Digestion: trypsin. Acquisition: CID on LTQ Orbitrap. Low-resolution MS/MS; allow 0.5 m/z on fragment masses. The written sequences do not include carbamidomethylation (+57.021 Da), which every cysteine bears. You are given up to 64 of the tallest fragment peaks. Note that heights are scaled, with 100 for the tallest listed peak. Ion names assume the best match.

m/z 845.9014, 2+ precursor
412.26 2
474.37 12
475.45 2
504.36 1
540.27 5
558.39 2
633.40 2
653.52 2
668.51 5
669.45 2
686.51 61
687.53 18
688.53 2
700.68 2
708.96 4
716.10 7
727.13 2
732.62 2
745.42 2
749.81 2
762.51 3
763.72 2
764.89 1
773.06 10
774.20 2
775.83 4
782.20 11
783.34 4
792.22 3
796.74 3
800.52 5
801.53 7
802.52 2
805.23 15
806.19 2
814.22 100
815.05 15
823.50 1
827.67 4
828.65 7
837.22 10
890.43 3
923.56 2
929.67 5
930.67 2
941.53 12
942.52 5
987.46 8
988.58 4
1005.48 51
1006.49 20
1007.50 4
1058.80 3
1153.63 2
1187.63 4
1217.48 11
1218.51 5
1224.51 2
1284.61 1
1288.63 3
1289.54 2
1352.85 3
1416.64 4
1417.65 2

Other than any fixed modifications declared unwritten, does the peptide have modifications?
Yes, the peptide is modified: oxidation on M1.

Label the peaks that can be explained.
474.37 is y4; 686.51 is y6; 801.53 is y7; 929.67 is y8; 1187.63 is y10; 716.10 is y13++; 633.40 is b6; 762.51 is b7; 890.43 is b8; 1005.48 is b9; 1217.48 is b11; 1288.63 is b12; 1416.64 is b13; 668.51 is y6-H2O; 987.46 is b9-H2O; 837.22 is parent-H2O++; 475.45 is y4 isotope; 802.52 is y7 isotope; 930.67 is y8 isotope; 1006.49 is b9 isotope; 1218.51 is b11 isotope; 1289.54 is b12 isotope; 1417.65 is b13 isotope

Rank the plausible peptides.
M[Oxidation]LGGEEEKDPDAQKK
P(correct): 99%
Other contenders: none close

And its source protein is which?
Complexin-2 (Cplx2, P84086), residues 19 to 33.

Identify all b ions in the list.
b6, b7, b8, b9, b11, b12 and b13.

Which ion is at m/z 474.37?
Assignment for m/z 474.37: y4, i.e. the last 4 residues (AQKK), charge 1+.

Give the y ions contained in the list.
y4, y6, y7, y8, y10 and y13.